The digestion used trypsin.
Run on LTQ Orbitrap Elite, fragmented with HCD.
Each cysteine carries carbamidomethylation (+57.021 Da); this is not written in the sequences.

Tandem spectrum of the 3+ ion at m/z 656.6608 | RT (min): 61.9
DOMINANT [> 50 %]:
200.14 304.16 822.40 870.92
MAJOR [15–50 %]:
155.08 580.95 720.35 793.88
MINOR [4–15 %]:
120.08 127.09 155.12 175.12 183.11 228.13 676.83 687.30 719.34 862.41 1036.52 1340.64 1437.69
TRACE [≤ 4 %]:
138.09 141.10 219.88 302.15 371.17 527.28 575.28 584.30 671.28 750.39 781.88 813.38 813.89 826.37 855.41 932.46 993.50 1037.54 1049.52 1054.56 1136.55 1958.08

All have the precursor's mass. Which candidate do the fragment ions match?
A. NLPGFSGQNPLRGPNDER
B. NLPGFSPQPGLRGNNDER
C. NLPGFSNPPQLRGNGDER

Chosen: A (NLPGFSGQNPLRGPNDER). Matched b and y ions stand at 11 for A, 8 for B and 8 for C.

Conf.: 0.99
Peaks accounted for: [(120.08, "immonium F"), (127.09, "internal PG-28"), (155.08, "internal PG"), (175.12, "y1"), (200.14, "a2"), (228.13, "b2"), (302.15, "internal PGF"), (304.16, "y2"), (527.28, "y9(2+)"), (580.95, "y16(3+)"), (584.30, "y10(2+)"), (676.83, "y12(2+)"), (687.30, "y6"), (720.35, "y13(2+)"), (793.88, "y14(2+)"), (813.89, "y15-17(2+)"), (822.40, "y15(2+)"), (826.37, "y7-17"), (862.41, "y16-17(2+)"), (870.92, "y16(2+)"), (1036.52, "y9-17")]